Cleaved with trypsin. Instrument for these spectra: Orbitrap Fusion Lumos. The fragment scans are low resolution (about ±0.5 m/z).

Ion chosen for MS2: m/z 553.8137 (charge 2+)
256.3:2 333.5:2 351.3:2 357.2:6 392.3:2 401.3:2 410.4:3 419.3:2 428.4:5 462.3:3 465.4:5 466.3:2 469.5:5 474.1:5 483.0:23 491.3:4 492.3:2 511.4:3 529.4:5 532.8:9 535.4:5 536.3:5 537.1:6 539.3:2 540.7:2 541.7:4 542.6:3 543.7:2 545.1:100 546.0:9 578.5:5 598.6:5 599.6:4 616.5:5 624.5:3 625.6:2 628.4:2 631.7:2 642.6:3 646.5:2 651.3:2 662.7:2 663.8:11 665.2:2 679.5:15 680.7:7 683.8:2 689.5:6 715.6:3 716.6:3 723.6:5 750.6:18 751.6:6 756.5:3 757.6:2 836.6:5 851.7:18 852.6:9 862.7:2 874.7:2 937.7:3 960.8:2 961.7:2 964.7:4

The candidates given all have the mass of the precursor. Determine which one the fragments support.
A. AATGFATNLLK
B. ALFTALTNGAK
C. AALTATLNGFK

Answer: C, AALTATLNGFK. b and y ions that find a matching peak: 3 for A, 1 for B and 15 for C.

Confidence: 0.99
Assigned peaks: 256.3 -> b3, 410.4 -> b5-H2O, 428.4 -> b5, 465.4 -> y4, 466.3 -> y4 isotope, 483.0 -> y9++, 511.4 -> b6-H2O, 529.4 -> b6, 545.1 -> p-H2O++, 578.5 -> y5, 624.5 -> b7-H2O, 642.6 -> b7, 679.5 -> y6, 680.7 -> y6 isotope, 750.6 -> y7, 751.6 -> y7 isotope, 756.5 -> b8, 851.7 -> y8, 852.6 -> y8 isotope, 964.7 -> y9